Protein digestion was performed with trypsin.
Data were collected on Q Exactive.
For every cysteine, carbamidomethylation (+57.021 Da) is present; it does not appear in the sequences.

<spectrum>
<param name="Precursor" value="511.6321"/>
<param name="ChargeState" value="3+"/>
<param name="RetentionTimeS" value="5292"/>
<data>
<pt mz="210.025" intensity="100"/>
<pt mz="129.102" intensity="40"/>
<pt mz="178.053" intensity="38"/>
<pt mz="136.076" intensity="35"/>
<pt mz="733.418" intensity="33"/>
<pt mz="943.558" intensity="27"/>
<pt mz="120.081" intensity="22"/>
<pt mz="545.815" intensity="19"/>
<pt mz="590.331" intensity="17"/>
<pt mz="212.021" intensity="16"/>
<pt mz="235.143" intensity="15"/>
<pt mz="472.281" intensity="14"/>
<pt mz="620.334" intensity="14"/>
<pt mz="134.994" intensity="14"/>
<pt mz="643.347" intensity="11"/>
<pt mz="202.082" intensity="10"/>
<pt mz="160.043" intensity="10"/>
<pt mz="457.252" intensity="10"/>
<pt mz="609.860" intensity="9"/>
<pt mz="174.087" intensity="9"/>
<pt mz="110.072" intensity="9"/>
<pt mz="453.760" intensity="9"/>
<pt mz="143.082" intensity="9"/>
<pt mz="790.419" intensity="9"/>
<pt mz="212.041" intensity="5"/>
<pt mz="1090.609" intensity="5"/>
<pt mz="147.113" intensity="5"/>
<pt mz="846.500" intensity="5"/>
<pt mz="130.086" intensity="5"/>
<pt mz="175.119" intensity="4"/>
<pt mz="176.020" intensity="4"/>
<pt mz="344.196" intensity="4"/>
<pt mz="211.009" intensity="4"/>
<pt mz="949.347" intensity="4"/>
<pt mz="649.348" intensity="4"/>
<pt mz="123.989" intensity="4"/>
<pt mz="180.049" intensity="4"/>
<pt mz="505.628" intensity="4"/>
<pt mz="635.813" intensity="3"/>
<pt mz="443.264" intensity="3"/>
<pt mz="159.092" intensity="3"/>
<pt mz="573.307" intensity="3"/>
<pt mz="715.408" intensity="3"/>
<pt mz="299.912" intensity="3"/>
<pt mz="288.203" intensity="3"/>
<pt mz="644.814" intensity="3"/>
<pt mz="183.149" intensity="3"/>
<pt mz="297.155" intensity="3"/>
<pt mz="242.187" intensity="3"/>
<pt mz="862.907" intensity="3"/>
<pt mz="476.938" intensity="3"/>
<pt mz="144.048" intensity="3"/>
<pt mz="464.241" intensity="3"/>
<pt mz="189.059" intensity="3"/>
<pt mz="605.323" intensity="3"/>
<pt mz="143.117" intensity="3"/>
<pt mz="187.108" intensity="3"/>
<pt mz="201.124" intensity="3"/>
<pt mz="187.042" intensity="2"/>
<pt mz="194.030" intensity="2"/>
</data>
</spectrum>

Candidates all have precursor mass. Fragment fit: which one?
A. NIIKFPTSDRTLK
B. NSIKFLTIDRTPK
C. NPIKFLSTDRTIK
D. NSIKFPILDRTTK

D, that is, NSIKFPILDRTTK.

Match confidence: 99%
Fragment annotation: 120.08 (F immonium) | 129.10 (y1-H2O) | 130.09 (y1-NH3) | 147.11 (y1) | 174.09 (a2) | 202.08 (b2) | 297.16 (b3-H2O) | 344.20 (b6++) | 443.26 (b4) | 472.28 (y8++) | 505.63 (p-H2O+++) | 545.82 (y9++) | 573.31 (b5-NH3) | 590.33 (b5) | 609.86 (y10++) | 620.33 (y5) | 715.41 (y6-H2O) | 733.42 (y6) | 846.50 (y7) | 943.56 (y8) | 1090.61 (y9)